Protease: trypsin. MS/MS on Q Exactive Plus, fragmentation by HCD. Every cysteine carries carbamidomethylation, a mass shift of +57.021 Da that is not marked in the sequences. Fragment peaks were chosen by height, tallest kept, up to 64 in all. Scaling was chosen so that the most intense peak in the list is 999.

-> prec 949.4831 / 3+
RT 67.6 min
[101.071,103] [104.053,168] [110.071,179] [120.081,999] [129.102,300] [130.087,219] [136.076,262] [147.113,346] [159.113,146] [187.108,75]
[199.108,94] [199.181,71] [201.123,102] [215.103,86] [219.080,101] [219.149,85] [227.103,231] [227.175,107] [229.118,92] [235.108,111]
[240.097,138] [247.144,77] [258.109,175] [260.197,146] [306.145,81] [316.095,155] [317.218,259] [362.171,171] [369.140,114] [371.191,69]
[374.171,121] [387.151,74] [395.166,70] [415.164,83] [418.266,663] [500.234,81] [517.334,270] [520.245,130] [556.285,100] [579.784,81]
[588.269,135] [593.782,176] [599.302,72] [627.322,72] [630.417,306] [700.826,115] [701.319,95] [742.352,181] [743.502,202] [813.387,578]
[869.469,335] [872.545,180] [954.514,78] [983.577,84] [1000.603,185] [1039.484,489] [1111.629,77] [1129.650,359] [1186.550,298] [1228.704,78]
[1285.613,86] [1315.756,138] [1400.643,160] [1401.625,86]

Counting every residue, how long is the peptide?
26 amino acid residues.

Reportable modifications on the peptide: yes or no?
No, none.

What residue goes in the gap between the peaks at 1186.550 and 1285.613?
The step is 99.063; valine (V) has residue mass 99.068 and matches it.

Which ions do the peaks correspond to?
101.071 -> immonium Q, 104.053 -> immonium M, 110.071 -> immonium H, 120.081 -> immonium F, 129.102 -> y1-H2O, 130.087 -> y1-NH3, 136.076 -> immonium Y, 147.113 -> y1, 159.113 -> y3^2, 187.108 -> internal SV, 199.108 -> internal PE-CO, 199.181 -> internal IL-CO, 201.123 -> y4-NH3^2, 215.103 -> internal VD, 219.080 -> internal MS, 219.149 -> internal FV-CO, 227.103 -> internal PE, 227.175 -> internal IL, 229.118 -> internal VE, 235.108 -> b2, 240.097 -> internal EQ-H2O, 247.144 -> internal FV, 258.109 -> internal EQ, 260.197 -> y2, 306.145 -> b3, 317.218 -> y3, 362.171 -> internal FVD, 369.140 -> internal EQE-H2O, 371.191 -> internal QEI, 374.171 -> internal PEF, 387.151 -> internal EQE, 395.166 -> internal HADA, 418.266 -> y4, 500.234 -> internal EQEI, 517.334 -> y5, 520.245 -> b10^2, 556.285 -> b5, 588.269 -> internal PEFVD, 593.782 -> b11^2, 627.322 -> b6, 630.417 -> y6, 700.826 -> b13^2, 742.352 -> b7, 743.502 -> y7, 813.387 -> b8, 872.545 -> y8, 983.577 -> y9-NH3, 1000.603 -> y9, 1039.484 -> b10, 1111.629 -> y10-H2O, 1129.650 -> y10, 1186.550 -> b11, 1228.704 -> y11, 1285.613 -> b12, 1315.756 -> y12, 1400.643 -> b13

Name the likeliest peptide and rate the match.
YAAIHADAPEFVDMSVEQEILVTGIK
Estimated confidence: 0.99

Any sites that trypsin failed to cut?
The peptide contains none.

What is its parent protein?
ATP synthase subunit beta (F6KMX5), residues 61 to 86.